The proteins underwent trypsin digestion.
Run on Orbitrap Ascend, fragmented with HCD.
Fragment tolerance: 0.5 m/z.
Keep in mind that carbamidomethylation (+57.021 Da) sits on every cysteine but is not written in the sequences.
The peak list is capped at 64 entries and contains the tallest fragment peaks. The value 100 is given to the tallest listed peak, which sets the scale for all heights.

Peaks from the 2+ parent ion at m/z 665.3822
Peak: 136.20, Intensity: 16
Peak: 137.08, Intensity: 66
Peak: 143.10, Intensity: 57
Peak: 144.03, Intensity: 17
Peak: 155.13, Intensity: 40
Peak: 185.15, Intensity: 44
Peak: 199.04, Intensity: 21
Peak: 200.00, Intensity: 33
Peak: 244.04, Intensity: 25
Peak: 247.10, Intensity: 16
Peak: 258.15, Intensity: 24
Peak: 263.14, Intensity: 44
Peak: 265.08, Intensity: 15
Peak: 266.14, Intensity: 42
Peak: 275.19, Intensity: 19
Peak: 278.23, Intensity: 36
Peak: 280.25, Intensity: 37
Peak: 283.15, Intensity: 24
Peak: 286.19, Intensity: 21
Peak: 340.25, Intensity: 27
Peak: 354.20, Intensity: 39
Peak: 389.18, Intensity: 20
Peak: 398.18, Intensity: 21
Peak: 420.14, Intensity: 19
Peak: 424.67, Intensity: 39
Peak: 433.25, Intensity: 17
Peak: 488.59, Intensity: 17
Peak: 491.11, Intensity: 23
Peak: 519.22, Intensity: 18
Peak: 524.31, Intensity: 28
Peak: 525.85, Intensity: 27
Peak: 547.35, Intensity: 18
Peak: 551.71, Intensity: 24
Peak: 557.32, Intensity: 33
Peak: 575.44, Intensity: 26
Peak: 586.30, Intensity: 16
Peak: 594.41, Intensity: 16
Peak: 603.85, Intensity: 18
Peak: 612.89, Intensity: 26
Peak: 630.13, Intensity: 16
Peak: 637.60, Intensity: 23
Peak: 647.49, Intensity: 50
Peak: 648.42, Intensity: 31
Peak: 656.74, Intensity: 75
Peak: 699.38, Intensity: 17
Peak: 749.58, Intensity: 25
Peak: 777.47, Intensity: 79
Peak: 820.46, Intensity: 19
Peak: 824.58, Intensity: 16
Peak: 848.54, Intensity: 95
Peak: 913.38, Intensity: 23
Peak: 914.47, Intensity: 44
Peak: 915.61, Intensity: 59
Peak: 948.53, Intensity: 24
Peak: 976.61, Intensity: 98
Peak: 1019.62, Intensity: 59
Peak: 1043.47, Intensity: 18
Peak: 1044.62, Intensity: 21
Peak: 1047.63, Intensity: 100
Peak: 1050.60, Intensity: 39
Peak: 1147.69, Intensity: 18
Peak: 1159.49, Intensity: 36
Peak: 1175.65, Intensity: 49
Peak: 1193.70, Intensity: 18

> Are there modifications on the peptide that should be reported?
Yes. Present: a heavy SILAC label on R2 and a heavy SILAC label on K12.

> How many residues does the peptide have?
Peptide length = 12 residues.

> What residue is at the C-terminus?
K (lysine).

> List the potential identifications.
LR[Label:13C(6)15N(4)]PESALAQAQK[Label:13C(6)15N(2)] 99%

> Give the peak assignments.
y1-H2O+ 137.08
y1+ 155.13
b2-NH3+ 263.14
b2+ 280.25
y2+ 283.15
y3+ 354.20
b10++ 524.31
y10++ 525.85
b5-H2O+ 575.44
p-H2O++ 656.74
b7+ 777.47
y8+ 824.58
b8+ 848.54
a9+ 948.53
b9+ 976.61
b10+ 1047.63
y10+ 1050.60
a11+ 1147.69
b11+ 1175.65

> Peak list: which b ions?
b2, b7, b8, b9, b10 and b11.

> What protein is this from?
Mitochondrial import receptor subunit TOM70 (TOMM70, O94826), residues 430 to 441.

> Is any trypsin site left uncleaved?
Count: 0.